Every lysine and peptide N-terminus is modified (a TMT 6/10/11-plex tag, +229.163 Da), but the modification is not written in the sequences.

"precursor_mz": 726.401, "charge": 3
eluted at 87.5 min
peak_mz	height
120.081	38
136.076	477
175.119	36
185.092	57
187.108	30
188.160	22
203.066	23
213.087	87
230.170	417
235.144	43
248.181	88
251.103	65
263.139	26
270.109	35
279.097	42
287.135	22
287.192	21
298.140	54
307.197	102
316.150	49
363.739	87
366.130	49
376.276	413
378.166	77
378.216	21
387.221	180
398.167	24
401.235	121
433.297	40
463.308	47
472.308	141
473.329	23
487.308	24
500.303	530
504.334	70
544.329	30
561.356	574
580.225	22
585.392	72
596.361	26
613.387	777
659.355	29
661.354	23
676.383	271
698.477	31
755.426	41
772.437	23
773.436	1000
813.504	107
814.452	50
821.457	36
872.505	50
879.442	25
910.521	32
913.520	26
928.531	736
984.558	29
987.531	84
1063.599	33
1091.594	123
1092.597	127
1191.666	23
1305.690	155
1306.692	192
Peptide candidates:
1. GNVILSDYVDVPDGQK: confident, 99%
Theoretical neutral mass: 2176.1781 Da | Intensity explained: 90% | Bonds covered: 14 of 15 | Measured neutral mass: 2176.181 Da | Residues the ladder does not order: L5-S6
Marked peaks:
  773.436 y5
  613.387 b4
  928.531 b7
  561.356 y3
  500.303 b3
  136.076 Y immonium
  230.170 tag ion
  376.276 y1
  676.383 y4
  1306.692 b10 M+1
  387.221 y5(2+)
  1305.690 b10
  472.308 a3
  1092.597 b8 M+1
  1091.594 b8
  401.235 b2
  813.504 b6
  213.087 int(PD)
  987.531 y7
  378.166 int(DYV)
  585.392 a4
  504.334 y2
  251.103 int(DY-CO)
  185.092 int(PD-CO)
  298.140 int(LSD-H2O)
  872.505 y6
  366.130 int(SDY)
  316.150 int(LSD)
  235.144 int(YV-CO)
  279.097 int(DY)
  755.426 y5-H2O
  270.109 int(PDG)
  1063.599 a8
  910.521 b7-H2O
  544.329 y3-NH3
  659.355 y4-NH3
  263.139 int(YV)
  596.361 b4-NH3
  398.167 int(PDGQ)
  487.308 y2-NH3
  203.066 int(SD)
  378.216 y5-H2O(2+)
  287.192 b1

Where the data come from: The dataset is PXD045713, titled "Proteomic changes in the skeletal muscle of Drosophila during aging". The sample was obtained from Drosophila melanogaster. Experimental condition: run type: fraction series; strain: w1118; material: thorax (skeletal muscle), male; mixed conditions: age 1 week and 8 weeks; fraction: 15. The proteins underwent trypsin digestion. Acquisition details: instrument Orbitrap Fusion, fragmentation HCD.